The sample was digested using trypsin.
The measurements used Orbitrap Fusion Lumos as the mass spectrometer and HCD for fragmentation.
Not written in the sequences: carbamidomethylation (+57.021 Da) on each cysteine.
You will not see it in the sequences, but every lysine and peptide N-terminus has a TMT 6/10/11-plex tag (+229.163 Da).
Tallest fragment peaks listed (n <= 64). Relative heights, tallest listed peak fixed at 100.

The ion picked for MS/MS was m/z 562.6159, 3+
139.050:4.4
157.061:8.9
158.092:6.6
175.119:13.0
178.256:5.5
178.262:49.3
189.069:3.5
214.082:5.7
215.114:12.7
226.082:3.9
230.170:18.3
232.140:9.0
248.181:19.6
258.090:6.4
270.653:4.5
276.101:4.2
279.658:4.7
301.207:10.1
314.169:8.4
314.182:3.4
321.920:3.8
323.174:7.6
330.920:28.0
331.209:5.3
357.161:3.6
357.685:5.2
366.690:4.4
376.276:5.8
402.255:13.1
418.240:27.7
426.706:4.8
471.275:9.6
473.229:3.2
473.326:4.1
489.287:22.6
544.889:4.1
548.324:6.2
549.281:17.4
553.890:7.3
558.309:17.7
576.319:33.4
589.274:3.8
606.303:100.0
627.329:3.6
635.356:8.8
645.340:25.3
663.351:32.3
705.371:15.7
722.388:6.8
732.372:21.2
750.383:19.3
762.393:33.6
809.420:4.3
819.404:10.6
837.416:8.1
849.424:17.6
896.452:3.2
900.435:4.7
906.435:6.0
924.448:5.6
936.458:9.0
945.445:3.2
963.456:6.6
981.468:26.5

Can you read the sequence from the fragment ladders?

The precursor has m/z 562.6159 and charge 3+, which gives a neutral mass of 1684.826 Da.

Take water plus a proton (19.018) as the start and read the y series from the C-terminus:
y1 175.119: +156.101 = R
y2 232.140: +57.021 = G
y3 331.209: +99.069 = V
y4 418.240: +87.031 = S
y5 549.281: +131.041 = M
y6 606.303: +57.022 = G
y7 705.371: +99.068 = V
y8 762.393: +57.022 = G
y9 849.424: +87.031 = S
y10 936.458: +87.034 = S
What is left from the last y ion to MH+: 749.38 = residues not identified by this step

From the N-terminus, the b series, with one proton (1.007) as its origin:
b1 301.207: +300.200 = A with the terminal +229.16
b2 402.255: +101.048 = T
b3 489.287: +87.032 = S
b4 576.319: +87.032 = S
b5 663.351: +87.032 = S
b6 750.383: +87.032 = S
b7 837.416: +87.033 = S
b8 924.448: +87.032 = S
b9 981.468: +57.020 = G

ATSSSSSSGVGMSVGR, calculated mass 1684.825 Da, is the peptide that was matched.

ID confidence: very high
Identified fragments: {"y1-NH3": 158.092, "y1": 175.119, "int. GM": 189.069, "y2-NH3": 215.114, "intact tag": 230.170, "y2": 232.140, "int. GMS-H2O": 258.090, "int. GMS": 276.101, "b1": 301.207, "y3-NH3": 314.182, "y3": 331.209, "b2": 402.255, "y4": 418.240, "b3-H2O": 471.275, "b3": 489.287, "a4": 548.324, "y5": 549.281, "b4-H2O": 558.309, "b4": 576.319, "y6-NH3": 589.274, "y6": 606.303, "a5": 635.356, "b5-H2O": 645.340, "b5": 663.351, "y7": 705.371, "a6": 722.388, "b6-H2O": 732.372, "b6": 750.383, "y8": 762.393, "a7": 809.420, "b7-H2O": 819.404, "b7": 837.416, "y9": 849.424, "a8": 896.452, "b8-H2O": 906.435, "b8": 924.448, "y10": 936.458, "b9-H2O": 963.456, "b9": 981.468}